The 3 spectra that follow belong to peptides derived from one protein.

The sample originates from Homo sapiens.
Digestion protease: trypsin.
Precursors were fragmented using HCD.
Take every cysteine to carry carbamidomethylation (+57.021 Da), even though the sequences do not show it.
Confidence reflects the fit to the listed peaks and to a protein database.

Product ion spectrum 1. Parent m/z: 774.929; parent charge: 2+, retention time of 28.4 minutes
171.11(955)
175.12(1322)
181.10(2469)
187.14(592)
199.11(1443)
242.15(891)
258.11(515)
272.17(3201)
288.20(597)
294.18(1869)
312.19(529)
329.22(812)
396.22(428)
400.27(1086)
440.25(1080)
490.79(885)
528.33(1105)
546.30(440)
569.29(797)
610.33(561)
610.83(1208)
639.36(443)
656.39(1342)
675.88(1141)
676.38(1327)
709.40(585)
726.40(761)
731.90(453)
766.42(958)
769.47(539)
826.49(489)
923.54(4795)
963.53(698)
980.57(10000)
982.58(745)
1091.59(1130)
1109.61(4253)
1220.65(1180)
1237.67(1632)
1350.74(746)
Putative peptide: PTLQEGPGLQQKPR
Confidence: 99%
Not ruled out: none in contention
Fragment assignments:
mz,ion
175.12,y1
272.17,y2
400.27,y3
528.33,y4
656.39,y5
769.47,y6
826.49,y7
923.54,y8
980.57,y9
490.79,y9++
1109.61,y10
1237.67,y11
1350.74,y12
675.88,y12++
726.40,y13++
199.11,b2
312.19,b3
440.25,b4
569.29,b5
963.53,y9-NH3
1091.59,y10-H2O
546.30,y10-H2O++
1220.65,y11-NH3
610.33,y11-H2O++
610.83,y11-NH3++
181.10,b2-H2O
294.18,b3-H2O
171.11,a2
766.42,parent-NH3++
242.15,int(LQ)
258.11,int(QE)
396.22,int(PGLQ)
676.38,y12++ iso1

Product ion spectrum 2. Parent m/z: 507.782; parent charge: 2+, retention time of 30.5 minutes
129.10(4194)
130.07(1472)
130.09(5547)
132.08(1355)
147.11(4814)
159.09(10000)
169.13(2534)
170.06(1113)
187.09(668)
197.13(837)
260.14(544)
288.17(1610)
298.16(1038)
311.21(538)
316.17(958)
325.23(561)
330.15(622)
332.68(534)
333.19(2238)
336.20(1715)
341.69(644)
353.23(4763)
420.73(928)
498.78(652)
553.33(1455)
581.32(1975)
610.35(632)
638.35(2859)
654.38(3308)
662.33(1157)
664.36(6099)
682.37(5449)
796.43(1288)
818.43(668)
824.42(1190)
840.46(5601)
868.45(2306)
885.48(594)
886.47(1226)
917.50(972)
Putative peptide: PVRPMTWK
Confidence: 99%
Not ruled out: none in contention
Fragment assignments:
mz,ion
147.11,y1
333.19,y2
662.33,y5
818.43,y6
917.50,y7
197.13,b2
353.23,b3
581.32,b5
682.37,b6
341.69,b6++
868.45,b7
129.10,y1-H2O
130.09,y1-NH3
316.17,y2-NH3
336.20,b3-NH3
664.36,b6-H2O
332.68,b6-H2O++
169.13,a2
325.23,a3
553.33,a5
654.38,a6
840.46,a7
498.78,parent-H2O++
330.15,int(PMT)
159.09,immonium W

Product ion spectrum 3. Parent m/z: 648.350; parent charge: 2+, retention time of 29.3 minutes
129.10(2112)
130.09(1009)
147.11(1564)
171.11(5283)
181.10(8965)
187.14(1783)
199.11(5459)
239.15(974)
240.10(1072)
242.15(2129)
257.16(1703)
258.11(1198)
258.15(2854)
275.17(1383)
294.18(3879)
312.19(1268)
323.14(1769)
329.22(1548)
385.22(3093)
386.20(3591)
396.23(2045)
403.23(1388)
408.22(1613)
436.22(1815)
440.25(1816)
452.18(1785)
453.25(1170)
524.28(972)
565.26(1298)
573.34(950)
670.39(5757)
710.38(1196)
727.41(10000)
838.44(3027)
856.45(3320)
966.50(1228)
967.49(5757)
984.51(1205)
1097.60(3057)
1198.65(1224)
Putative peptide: PTLQEGPGLQQK
Confidence: 99%
Not ruled out: none in contention
Fragment assignments:
mz,ion
147.11,y1
275.17,y2
403.23,y3
573.34,y5
670.39,y6
727.41,y7
856.45,y8
984.51,y9
1097.60,y10
1198.65,y11
199.11,b2
312.19,b3
440.25,b4
129.10,y1-H2O
130.09,y1-NH3
257.16,y2-H2O
258.15,y2-NH3
385.22,y3-H2O
386.20,y3-NH3
710.38,y7-NH3
838.44,y8-H2O
966.50,y9-H2O
967.49,y9-NH3
181.10,b2-H2O
294.18,b3-H2O
171.11,a2
240.10,int(QE-H2O)
242.15,int(LQ)
258.11,int(QE)
396.23,int(PGLQ)
524.28,int(PGLQQ)

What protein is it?
TBC1 domain family member 22A (TBC1D22A, Q8WUA7).

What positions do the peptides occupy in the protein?
PTLQEGPGLQQK (112-123), PTLQEGPGLQQKPR (112-125), PVRPMTWK (226-233).

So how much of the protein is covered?
4% of the sequence (22 out of 517 residues).